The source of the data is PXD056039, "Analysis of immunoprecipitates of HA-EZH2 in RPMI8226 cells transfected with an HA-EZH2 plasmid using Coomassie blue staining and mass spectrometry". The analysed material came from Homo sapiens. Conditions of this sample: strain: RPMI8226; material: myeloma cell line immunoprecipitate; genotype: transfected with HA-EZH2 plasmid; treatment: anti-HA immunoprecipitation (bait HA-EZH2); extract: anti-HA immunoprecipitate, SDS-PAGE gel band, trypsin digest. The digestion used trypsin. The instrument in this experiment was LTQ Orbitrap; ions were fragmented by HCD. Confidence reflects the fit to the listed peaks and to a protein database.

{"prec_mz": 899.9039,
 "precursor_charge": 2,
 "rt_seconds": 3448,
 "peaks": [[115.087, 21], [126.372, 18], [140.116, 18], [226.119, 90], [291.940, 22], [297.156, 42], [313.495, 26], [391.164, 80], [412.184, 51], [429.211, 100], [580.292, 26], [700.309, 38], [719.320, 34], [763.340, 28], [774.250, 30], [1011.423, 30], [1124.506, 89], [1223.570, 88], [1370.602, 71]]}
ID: [Gln->pyro-Glu]-QEGQVGHYELVM[Oxidation]PQAN
Assignment confidence: 0.90
Mods: cyclisation to pyroglutamate on the N-terminus and oxidation on M12
Chemical formula: C77H115N21O27S
Error: -3.3 ppm
Explained intensity: 66%
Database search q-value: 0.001
Species: Homo sapiens
Residues whose order the peaks leave open: Q1-H7, Y8-E9, P13-N16
Peak assignments:
429.211	y4
226.119	internal-PQ
1124.506	b10
1223.570	b11
1370.602	b12
412.184	y4-17
297.156	internal-PQA
719.320	b7
1011.423	b9